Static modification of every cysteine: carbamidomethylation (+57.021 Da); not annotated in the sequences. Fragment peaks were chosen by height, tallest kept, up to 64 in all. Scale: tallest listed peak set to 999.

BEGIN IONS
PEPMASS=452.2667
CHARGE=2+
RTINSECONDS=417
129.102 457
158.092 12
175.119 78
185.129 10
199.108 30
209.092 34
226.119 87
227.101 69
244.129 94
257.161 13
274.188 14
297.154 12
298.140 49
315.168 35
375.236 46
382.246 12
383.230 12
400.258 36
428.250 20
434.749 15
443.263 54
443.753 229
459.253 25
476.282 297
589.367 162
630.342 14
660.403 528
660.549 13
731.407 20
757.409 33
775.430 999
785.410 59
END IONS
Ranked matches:
1. KDAITTVR	99%
Molecular formula: C38H70N12O13
Calculated monoisotopic mass: 902.5185 Da
Precursor mass error: +0.4 ppm
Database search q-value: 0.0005
Precursor neutral mass: 902.519 Da
Residues whose order the peaks leave open: none
Assigned peaks: 158.092 [y1-NH3], 175.119 [y1], 185.129 [internal AI], 226.119 [b2-H2O], 227.101 [b2-NH3], 244.129 [b2], 257.161 [y2-NH3], 274.188 [y2], 297.154 [b3-H2O], 298.140 [b3-NH3], 315.168 [b3], 375.236 [y3], 400.258 [a4], 428.250 [b4], 443.263 [p-H2O(2+)], 443.753 [p-NH3(2+)], 459.253 [y4-NH3], 476.282 [y4], 589.367 [y5], 630.342 [b6], 660.403 [y6], 775.430 [y7]

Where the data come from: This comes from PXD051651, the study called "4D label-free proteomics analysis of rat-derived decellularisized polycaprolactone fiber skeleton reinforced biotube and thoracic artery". Taxonomy: Rattus norvegicus. The digest was prepared with trypsin. The fragmentation method was HCD, and the measurements were made on Orbitrap Fusion.